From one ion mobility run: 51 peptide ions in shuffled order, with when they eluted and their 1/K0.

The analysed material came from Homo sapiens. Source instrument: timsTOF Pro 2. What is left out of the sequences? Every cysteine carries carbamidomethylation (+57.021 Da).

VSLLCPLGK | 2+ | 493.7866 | 66.5 min | 0.843
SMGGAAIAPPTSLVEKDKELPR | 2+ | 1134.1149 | 61.1 min | 1.282
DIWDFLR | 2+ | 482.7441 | 94.6 min | 0.836
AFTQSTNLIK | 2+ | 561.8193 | 49.8 min | 0.934
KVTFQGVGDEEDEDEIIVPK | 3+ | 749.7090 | 67.0 min | 1.015
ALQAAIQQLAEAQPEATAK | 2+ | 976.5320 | 71.6 min | 1.199
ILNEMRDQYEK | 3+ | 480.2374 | 39.4 min | 0.787
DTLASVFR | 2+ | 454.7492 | 62.3 min | 0.830
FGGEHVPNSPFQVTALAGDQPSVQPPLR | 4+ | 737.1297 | 81.1 min | 0.989
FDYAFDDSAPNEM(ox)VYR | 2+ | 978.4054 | 68.0 min | 1.158
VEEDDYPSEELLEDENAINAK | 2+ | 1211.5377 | 74.7 min | 1.270
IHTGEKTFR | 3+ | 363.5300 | 22.1 min | 0.732
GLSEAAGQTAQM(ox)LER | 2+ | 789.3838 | 54.2 min | 1.046
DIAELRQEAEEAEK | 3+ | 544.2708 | 56.9 min | 0.853
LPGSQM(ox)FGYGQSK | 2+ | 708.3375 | 47.4 min | 1.005
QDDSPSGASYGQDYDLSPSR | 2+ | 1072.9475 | 54.2 min | 1.189
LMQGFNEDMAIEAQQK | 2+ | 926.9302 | 65.3 min | 1.148
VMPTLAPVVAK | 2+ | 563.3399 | 62.0 min | 0.926
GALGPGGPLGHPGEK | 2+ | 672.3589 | 43.7 min | 0.988
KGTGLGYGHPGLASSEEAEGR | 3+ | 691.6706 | 37.2 min | 0.926
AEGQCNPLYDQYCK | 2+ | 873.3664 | 49.8 min | 1.096
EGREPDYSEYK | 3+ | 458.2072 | 31.5 min | 0.799
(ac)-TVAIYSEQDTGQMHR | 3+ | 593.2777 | 41.5 min | 0.915
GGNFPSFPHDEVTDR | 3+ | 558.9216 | 56.6 min | 0.864
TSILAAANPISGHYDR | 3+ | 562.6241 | 60.5 min | 0.884
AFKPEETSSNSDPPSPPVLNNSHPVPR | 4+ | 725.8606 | 53.6 min | 0.989
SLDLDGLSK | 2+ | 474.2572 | 56.9 min | 0.861
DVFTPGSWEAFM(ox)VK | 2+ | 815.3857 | 87.3 min | 1.060
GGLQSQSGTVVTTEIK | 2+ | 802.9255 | 52.9 min | 1.092
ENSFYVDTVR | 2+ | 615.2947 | 54.1 min | 0.953
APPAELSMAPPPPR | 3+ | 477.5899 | 56.9 min | 0.869
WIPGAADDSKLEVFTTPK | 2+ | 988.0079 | 73.3 min | 1.275
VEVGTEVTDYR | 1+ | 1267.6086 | 49.8 min | 1.422
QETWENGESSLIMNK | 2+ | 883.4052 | 61.5 min | 1.108
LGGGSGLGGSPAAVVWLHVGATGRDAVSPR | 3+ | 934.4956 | 50.4 min | 1.047
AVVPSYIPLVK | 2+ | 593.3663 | 74.9 min | 0.945
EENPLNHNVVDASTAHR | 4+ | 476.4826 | 39.9 min | 0.808
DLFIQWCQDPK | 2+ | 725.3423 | 78.0 min | 1.019
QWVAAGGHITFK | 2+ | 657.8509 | 54.9 min | 1.021
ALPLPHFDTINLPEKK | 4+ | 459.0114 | 72.7 min | 0.818
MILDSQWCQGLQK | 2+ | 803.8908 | 69.2 min | 1.058
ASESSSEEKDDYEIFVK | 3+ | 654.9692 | 54.9 min | 0.918
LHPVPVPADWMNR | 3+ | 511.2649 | 65.7 min | 0.779
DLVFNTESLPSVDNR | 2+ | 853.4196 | 77.3 min | 1.092
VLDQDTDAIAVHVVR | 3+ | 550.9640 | 62.6 min | 0.851
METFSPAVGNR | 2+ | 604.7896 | 48.5 min | 0.914
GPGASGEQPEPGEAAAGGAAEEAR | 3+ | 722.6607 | 40.5 min | 1.028
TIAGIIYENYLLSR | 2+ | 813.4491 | 87.7 min | 1.094
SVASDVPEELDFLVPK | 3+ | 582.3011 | 92.6 min | 0.884
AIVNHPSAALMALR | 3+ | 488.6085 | 59.2 min | 0.804
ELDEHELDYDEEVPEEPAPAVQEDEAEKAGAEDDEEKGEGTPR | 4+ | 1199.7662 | 62.2 min | 1.132